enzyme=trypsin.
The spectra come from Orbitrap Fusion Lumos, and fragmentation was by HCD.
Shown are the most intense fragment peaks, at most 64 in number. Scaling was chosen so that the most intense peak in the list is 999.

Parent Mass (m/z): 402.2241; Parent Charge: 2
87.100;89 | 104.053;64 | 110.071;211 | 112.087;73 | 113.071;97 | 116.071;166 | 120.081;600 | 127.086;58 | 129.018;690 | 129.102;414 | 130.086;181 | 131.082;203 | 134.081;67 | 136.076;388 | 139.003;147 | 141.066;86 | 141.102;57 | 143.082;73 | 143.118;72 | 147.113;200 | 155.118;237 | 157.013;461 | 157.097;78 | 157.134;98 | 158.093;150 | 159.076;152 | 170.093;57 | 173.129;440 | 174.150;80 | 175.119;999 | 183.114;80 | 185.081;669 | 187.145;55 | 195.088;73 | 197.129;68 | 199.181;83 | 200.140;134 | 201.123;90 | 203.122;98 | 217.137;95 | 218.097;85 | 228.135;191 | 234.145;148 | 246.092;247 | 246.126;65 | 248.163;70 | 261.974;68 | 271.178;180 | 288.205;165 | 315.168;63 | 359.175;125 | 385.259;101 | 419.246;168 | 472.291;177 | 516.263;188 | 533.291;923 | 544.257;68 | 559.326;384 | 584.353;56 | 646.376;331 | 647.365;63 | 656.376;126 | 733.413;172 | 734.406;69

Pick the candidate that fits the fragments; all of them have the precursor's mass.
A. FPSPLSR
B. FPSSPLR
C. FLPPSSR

B, namely FPSSPLR. Matched ions (b and y): 4 for A, 6 for B and 2 for C.

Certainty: near certain
Peak annotations:
175.119,y_1
288.205,y_2
385.259,y_3
472.291,y_4
559.326,y_5
656.376,y_6
158.093,y_1-NH3
271.178,y_2-NH3
228.135,y_4-NH3^2
217.137,a_2
112.087,immonium R-NH3
120.081,immonium F